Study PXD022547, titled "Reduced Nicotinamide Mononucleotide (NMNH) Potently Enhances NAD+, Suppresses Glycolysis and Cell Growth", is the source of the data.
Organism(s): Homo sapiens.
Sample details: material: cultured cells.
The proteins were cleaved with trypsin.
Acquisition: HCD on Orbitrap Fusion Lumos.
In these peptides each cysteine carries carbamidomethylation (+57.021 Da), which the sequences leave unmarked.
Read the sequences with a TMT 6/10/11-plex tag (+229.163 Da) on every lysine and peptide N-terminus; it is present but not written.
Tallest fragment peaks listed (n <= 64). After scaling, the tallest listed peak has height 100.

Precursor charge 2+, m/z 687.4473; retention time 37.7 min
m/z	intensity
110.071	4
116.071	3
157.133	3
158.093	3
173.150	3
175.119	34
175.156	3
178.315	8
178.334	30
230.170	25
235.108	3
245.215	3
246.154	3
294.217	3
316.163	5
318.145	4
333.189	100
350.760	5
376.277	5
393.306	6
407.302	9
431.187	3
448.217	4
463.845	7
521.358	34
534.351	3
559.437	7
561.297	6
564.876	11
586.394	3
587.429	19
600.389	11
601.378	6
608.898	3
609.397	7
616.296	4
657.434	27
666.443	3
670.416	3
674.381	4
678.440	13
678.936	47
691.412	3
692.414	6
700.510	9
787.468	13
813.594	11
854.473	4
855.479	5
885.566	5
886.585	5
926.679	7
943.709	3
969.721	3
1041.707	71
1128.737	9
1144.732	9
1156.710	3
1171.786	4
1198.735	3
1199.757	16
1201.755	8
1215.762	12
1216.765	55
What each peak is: y1+ (175.119); y2+ (246.154); y3+ (333.189); y4+ (448.217); y5+ (561.297); y6+ (674.381); y7+ (787.468); b1+ (587.429); b2+ (700.510); b3+ (813.594); b4+ (926.679); b4++ (463.845); b5+ (1041.707); b5++ (521.358); b6+ (1128.737); b6++ (564.876); b7++ (600.389); y1-NH3+ (158.093); y3-NH3+ (316.163); y4-NH3+ (431.187); a1+ (559.437); p-H2O++ (678.440); p-NH3++ (678.936); cleaved tag (230.170)
Top hit: KLILDSAR (very high)
Formula: C56[13C]8H114N14[15N]2O16
Calculated mass: 1372.8808 Da
Share of listed intensity explained: 61%
Bond coverage: 7 of 7
From protein: Transketolase (TKT, P29401)
Residues: 543-550
Species: Homo sapiens
Residues the ladder does not order: none